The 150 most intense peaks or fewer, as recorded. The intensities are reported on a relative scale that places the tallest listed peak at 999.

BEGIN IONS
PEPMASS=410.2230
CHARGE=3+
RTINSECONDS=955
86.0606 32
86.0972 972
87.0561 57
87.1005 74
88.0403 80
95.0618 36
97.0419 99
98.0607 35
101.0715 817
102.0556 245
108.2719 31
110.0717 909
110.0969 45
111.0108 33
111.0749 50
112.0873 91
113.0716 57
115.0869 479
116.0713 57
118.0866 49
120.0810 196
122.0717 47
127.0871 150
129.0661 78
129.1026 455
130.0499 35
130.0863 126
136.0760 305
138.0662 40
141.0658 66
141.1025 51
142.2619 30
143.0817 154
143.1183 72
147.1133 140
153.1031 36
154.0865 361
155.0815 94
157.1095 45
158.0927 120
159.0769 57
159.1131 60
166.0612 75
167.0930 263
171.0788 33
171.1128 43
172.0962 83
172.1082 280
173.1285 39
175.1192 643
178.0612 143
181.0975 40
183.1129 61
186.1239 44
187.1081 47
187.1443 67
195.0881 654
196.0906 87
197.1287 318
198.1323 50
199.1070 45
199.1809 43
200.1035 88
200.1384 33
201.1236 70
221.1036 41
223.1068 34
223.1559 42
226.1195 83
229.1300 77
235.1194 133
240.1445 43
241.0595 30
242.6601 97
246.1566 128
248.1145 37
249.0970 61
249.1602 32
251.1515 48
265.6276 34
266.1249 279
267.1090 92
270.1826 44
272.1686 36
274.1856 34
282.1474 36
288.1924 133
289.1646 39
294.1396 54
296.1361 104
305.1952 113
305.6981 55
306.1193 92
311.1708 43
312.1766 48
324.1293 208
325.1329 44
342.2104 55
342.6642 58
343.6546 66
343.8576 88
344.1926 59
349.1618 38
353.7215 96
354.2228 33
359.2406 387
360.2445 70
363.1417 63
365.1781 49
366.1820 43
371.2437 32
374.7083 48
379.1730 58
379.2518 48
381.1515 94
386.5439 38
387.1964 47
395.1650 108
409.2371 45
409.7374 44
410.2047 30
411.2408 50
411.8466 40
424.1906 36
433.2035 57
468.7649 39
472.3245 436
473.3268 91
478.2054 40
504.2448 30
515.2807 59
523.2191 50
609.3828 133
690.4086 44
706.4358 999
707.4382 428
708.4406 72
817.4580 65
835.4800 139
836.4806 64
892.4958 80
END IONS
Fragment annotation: y1 +R 175.1192 | y2 +A 246.1566 | y3 +L 359.2406 | y4 +L 472.3245 | y5 +H 609.3828 | y5++ 305.1952 | y6 +P 706.4358 | y6++ 353.7215 | y7 +E 835.4800 | y8++ +H(cam) 515.2807 | y8+++ 343.8576 | y10+++ +AG 386.5439 | b2 +AA 143.0817 | b3 +G 200.1035 | b7++ 379.1730 | y1-H2O 157.1095 | y1-NH3 158.0927 | y2-NH3 229.1300 | y3-NH3 342.2104 | a2 115.0869 | a3 172.1082 | internal-AG-CO 101.0715 | internal-AG 129.0661 | internal-HL-CO 223.1559 | internal-PH 235.1194 | internal-HL 251.1515 | internal-H(cam)E-CO 296.1361 | internal-H(cam)E-H2O 306.1193 | internal-H(cam)E 324.1293 | internal-GH(cam)E-H2O 363.1417 | internal-GH(cam)E 381.1515 | internal-GH(cam)EP 478.2054 | L/I immonium 86.0972 | E immonium 102.0556 | H immonium 110.0717 | R-NH3 immonium 112.0873 | L/I immonium isotope 87.1005 | H immonium isotope 111.0749 | y5++ isotope 305.6981 | internal-H(cam)E isotope 325.1329 | y8+++ isotope 344.1926 | y6++ isotope 354.2228 | y3 isotope 360.2445 | y4 isotope 473.3268 | y6 isotope 707.4382 | y6 2nd isotope 708.4406 | y7 isotope 836.4806
Matches: {"AAGH(cam)EPHLLAR": "about even", "(cam)-AAGHEPHLLAR": "less likely"}
Observed mass: 1227.647 Da

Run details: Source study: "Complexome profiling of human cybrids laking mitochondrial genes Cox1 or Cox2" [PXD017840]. Taxon: Homo sapiens. Sample conditions: run type: fraction series; strain: 143B osteosarcoma-derived cybrid; genotype: lacking mitochondrial MT-CO2 (Cox2); extract: blue-native gel slice, in-gel tryptic digest; fraction: 32. Proteins were subjected to digestion with trypsin. The mass spectrometer used was Q Exactive, with HCD as the fragmentation method.